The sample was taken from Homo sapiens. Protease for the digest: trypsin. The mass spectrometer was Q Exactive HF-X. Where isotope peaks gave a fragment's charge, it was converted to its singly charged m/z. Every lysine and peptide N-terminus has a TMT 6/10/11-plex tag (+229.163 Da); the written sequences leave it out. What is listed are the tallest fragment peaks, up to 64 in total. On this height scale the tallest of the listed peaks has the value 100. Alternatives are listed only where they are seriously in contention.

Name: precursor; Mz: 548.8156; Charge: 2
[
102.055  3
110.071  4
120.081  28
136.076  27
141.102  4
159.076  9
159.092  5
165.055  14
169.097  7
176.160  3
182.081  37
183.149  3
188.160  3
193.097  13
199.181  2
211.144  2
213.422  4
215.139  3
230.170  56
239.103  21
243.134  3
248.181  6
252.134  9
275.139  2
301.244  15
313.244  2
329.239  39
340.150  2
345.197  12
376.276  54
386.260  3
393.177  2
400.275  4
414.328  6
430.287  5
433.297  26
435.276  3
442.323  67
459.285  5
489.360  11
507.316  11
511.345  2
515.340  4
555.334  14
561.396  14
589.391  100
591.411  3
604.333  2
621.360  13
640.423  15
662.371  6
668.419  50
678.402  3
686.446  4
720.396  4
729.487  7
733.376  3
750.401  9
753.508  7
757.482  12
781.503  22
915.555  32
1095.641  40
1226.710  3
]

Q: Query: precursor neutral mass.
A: M = (m/z − 1.00728) × 2 = 1095.617 Da.

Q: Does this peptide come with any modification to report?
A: The answer is no.

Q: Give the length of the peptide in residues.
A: 8 residues in total.

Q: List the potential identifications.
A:
- VLFPATGY - high

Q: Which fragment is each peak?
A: 120.081 = imm F; 136.076 = imm Y; 141.102 = internal PA-CO; 159.076 = internal TG; 169.097 = internal PA; 182.081 = y1; 230.170 = whole tag; 239.103 = y2; 301.244 = a1; 329.239 = b1; 340.150 = y3; 393.177 = y4-H2O; 414.328 = a2; 442.323 = b2; 561.396 = a3; 589.391 = b3; 686.446 = b4; 729.487 = a5; 757.482 = b5; 915.555 = b7

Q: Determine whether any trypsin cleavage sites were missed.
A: Count: 0.